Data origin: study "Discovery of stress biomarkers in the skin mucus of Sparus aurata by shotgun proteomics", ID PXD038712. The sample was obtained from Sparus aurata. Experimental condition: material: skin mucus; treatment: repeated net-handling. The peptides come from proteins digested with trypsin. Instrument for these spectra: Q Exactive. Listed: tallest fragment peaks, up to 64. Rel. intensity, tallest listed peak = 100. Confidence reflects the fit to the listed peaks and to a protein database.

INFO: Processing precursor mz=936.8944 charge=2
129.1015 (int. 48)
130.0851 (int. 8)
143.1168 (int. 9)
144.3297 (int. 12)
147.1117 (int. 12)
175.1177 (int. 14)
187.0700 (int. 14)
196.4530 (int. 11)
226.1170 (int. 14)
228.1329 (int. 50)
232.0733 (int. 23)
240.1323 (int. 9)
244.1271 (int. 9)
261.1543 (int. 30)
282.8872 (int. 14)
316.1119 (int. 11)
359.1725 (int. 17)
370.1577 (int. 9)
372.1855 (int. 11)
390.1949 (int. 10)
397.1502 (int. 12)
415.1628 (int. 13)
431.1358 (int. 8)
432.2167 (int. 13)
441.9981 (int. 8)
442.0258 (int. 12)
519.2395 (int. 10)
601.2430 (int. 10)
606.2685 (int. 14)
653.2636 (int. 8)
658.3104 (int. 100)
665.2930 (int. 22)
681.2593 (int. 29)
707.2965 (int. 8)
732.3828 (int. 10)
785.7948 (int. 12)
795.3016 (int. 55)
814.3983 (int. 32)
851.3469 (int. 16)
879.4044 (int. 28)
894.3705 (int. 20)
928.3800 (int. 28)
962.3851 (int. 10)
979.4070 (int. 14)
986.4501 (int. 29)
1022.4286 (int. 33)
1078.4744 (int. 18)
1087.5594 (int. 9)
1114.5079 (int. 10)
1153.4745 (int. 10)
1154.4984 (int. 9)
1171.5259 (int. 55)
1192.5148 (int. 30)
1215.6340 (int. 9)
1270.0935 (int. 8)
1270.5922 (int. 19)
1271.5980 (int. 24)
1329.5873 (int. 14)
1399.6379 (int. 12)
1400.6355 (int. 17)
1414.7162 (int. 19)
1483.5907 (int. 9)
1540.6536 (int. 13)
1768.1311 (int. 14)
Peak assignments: {"y1+": 147.11, "y2+": 261.15, "y3+": 390.19, "y4+": 519.24, "y5+": 606.27, "y7+": 851.35, "y8+": 979.41, "y9+": 1078.47, "y10+": 1192.51, "y11+": 1329.59, "y11++": 665.29, "b4+": 415.16, "b6+": 681.26, "b7+": 795.30, "b8+": 894.37, "b9+": 1022.43, "b10+": 1153.47, "b13+": 1483.59, "y1-H2O+": 129.10, "y1-NH3+": 130.09, "y2-NH3+": 244.13, "y3-H2O+": 372.19, "y8-NH3+": 962.39, "b4-H2O+": 397.15, "a6+": 653.26, "prec-NH3++": 928.38, "int(VQM)": 359.17}
Peptide: C[Pyro-carbamidomethyl]GLTEHNVQMNSEENK, moderate, 70%
Neutral mass: 1871.774 Da